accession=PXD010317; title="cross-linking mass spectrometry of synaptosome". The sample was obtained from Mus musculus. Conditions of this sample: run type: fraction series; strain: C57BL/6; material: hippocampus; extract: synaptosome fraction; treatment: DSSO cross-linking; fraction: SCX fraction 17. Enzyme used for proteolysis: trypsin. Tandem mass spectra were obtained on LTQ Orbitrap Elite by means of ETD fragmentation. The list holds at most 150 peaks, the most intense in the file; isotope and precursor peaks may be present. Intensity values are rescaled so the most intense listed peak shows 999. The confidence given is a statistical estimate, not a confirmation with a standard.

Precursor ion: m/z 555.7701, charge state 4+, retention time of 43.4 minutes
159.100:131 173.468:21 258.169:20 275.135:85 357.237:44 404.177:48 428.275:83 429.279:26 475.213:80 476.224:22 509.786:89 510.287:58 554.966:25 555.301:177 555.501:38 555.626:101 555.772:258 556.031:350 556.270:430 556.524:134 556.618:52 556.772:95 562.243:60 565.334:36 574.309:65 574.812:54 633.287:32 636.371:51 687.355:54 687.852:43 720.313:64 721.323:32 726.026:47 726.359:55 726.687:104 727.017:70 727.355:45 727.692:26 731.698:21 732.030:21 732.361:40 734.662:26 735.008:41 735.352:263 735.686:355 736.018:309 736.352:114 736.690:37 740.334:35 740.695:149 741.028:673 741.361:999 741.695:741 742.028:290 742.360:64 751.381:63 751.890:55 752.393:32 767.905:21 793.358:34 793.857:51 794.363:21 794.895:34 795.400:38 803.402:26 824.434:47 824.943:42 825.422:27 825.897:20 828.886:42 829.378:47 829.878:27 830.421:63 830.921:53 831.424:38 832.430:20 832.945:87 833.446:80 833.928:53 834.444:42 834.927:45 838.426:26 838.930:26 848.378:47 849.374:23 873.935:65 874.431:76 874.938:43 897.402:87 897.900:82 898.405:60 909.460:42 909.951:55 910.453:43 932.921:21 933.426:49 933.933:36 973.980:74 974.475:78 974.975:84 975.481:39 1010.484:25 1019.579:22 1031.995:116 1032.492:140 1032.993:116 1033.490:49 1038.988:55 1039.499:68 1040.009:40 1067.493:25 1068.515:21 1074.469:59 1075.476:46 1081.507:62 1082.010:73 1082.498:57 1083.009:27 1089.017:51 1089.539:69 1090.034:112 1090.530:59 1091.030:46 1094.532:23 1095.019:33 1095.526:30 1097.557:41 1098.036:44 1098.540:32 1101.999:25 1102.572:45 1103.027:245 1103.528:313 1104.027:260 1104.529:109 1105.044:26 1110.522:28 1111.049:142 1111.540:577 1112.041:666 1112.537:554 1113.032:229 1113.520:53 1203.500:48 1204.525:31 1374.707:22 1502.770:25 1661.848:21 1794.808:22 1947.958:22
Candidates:
1. AGEEASASQEPEEPRAHAVVR | confident
Modifications: none; Chemical formula: C91H146N30O35; Error: -2.4 ppm; Cleavages seen: 15 of 20; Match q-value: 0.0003; Protein match: AP-4 complex accessory subunit RUSC1 (Rusc1, Q8BG26); Residues: 427-447; Taxon: Mus musculus; Measured neutral mass: 2219.051 Da
Annotated peaks:
z1: 159.100
z2: 258.169
z3: 357.237
z4: 428.275
z5: 565.334
z6: 636.371
z9^2: 509.786
z10^2: 574.309
z12^2: 687.355
z13^2: 751.381
z14^2: 794.895
z15^2: 830.421
z16^2: 873.935
z17^2: 909.460
z18^2: 973.980
c3: 275.135
c4: 404.177
c5: 475.213
c6: 562.243
c7: 633.287
c8: 720.313
c9: 848.378
c11: 1074.469
c12: 1203.500
c15^2: 793.358
c16^2: 828.886
c17^2: 897.402
c18^2: 932.921
c20^2: 1031.995
z4+H: 429.279
z9+H: 1019.579
z12+H: 1374.707
z13+H: 1502.770
z18+H: 1947.958
precursor^4: 555.772
precursor^3: 740.695
z9^2 M+1: 510.287
z10^2 M+1: 574.812
z12^2 M+1: 687.852
c15^2 M+1: 793.857
c15^2 M+2: 794.363
z14^2 M+1: 795.400
z15^2 M+1: 830.921
z15^2 M+2: 831.424
c9 M+1: 849.374
z16^2 M+1: 874.431
z16^2 M+2: 874.938
c17^2 M+1: 897.900
c17^2 M+2: 898.405
z18^2 M+1: 974.475
z18^2 M+2: 974.975
z18^2 M+3: 975.481
c20^2 M+1: 1032.492
c20^2 M+2: 1032.993
c20^2 M+3: 1033.490
c11 M+1: 1075.476